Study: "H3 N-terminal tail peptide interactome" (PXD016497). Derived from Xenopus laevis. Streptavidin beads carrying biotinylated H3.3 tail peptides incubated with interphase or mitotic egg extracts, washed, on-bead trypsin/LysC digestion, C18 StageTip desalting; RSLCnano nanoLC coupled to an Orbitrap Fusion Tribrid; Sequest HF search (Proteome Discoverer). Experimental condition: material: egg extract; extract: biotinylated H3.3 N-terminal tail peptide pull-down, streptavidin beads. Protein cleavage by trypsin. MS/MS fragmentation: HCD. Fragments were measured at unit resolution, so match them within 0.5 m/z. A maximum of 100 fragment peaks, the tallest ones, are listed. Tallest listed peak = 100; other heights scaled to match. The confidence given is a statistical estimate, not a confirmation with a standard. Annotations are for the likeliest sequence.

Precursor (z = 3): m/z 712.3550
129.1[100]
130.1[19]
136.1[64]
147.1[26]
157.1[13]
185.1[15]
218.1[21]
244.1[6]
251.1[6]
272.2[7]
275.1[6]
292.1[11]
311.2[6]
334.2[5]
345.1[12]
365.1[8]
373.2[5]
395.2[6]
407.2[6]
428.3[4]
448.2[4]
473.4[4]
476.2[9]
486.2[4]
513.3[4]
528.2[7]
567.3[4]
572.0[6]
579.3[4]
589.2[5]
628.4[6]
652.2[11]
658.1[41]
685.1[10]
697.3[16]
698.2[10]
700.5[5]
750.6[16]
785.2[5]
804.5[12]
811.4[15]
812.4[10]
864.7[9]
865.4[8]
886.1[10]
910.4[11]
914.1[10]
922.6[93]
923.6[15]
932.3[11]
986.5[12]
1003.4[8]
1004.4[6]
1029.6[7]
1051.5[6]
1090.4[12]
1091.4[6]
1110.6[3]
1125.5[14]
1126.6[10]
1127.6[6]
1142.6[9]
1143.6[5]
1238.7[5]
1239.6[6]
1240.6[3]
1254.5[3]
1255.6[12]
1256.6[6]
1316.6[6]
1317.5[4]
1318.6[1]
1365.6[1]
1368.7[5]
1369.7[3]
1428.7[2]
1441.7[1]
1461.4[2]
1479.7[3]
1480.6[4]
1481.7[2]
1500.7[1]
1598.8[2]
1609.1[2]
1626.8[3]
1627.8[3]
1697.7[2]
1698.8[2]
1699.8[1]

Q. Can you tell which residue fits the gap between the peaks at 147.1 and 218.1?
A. A difference of 71.0 is observed; it matches alanine (A), residue mass 71.0.

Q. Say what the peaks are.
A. 147.1 (y1 +K); 218.1 (y2 +A); 365.1 (y3 +F); 528.2 (y4 +Y); 1029.6 (y8); 1142.6 (y9 +L); 572.0 (y9++); 1255.6 (y10 +I); 628.4 (y10++); 1368.7 (y11 +I); 685.1 (y11++); 750.6 (y12++ +M); 864.7 (y14++ +ND); 922.6 (y15++ +D); 658.1 (y16+++ +K); 292.1 (b2 +YK); 407.2 (b3 +D); 804.5 (b13++); 886.1 (b14++ +Y); 129.1 (y1-H2O); 1125.5 (y9-NH3); 275.1 (b2-NH3); 136.1 (imm. Y); 1126.6 (y9-NH3 isotope); 1143.6 (y9 isotope); 1256.6 (y10 isotope); 1369.7 (y11 isotope)

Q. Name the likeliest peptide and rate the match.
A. YKDNDMIILSREEYFAK
Reliability: 99%
Other possibilities: -

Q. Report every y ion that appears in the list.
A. y1, y2, y3, y4, y8, y9, y10, y11, y12, y14, y15 and y16.

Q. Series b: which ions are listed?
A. b2, b3, b13 and b14.

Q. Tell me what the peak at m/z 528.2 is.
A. m/z 528.2 = y4; the last 4 residues (YFAK), charge 1+.